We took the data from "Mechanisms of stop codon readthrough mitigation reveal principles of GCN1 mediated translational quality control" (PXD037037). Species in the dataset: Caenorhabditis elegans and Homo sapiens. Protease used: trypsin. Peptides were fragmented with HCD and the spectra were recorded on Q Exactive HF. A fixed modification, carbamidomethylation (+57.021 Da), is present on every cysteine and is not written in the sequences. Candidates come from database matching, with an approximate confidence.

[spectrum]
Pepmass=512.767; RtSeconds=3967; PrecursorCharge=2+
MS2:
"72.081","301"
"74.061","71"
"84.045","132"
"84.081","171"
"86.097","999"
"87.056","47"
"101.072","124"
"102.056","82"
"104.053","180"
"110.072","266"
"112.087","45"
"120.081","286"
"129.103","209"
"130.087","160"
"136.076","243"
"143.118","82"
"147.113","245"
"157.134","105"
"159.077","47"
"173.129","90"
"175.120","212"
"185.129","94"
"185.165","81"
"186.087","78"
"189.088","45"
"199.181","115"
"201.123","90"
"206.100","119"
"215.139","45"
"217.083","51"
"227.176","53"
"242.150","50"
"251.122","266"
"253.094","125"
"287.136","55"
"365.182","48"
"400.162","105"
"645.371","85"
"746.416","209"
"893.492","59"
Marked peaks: 175.120: y1 | 645.371: y5 | 746.416: y6 | 893.492: y7 | 251.122: a2 | 74.061: Imm-T | 84.045: Imm-Q-NH3 | 86.097: Imm-L/I | 101.072: Imm-Q | 104.053: Imm-M | 112.087: Imm-R-NH3 | 120.081: Imm-F
Best candidate: MFTTQLQR - 98%
PTMs: none
Share of listed intensity explained: 45%
Cleavages seen: 4 of 7
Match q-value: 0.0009
Source protein: Protein argonaute-1 (alg-2, O16720)
Position in protein: 518-525
Organism: Caenorhabditis elegans
Observed mass: 1023.519 Da
Order taken from the database: T4-Q7